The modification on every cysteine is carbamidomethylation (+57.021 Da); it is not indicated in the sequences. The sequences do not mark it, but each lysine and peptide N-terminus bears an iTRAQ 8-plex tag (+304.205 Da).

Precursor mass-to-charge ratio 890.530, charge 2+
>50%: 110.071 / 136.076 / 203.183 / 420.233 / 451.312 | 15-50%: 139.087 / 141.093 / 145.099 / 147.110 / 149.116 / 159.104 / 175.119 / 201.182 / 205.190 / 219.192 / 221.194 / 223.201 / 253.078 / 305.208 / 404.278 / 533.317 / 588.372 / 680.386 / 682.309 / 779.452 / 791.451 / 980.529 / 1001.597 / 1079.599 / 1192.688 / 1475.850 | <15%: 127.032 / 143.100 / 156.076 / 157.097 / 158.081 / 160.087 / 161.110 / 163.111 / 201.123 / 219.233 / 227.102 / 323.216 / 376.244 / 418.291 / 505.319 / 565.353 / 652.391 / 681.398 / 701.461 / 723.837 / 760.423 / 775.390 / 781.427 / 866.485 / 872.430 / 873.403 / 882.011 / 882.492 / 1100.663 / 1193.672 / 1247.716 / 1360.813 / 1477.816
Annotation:
y1	451.312
y2	588.372
y3	701.461
y6	1001.597
y7	1100.663
y8	1247.716
y9	1360.813
b1	420.233
b2	533.317
b3	680.386
b4	779.452
b5	866.485
b6	980.529
b7	1079.599
b8	1192.688
a2	505.319
a3	652.391
prec-NH3²⁺	882.011
imm. H	110.071
whole tag	305.208
ID: DLFVSNVIHK, probability 0.99
Modified residues: only the fixed ones
Molecular formula: C68[13C]14H134N20[15N]2O21
Calculated monoisotopic mass: 1779.0504 Da
Intensity explained: 39%
Bonds covered: 9 of 9
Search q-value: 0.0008
Observed mass: 1779.045 Da
Order taken from the database: none

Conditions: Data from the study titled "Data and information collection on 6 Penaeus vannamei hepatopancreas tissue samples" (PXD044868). Species: Penaeus vannamei. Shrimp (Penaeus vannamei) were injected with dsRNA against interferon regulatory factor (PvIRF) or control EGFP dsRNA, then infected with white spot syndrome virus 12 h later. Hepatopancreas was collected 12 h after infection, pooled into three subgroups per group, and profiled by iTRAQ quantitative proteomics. Peptides were generated by digestion with trypsin. Instrument used: Q Exactive HF.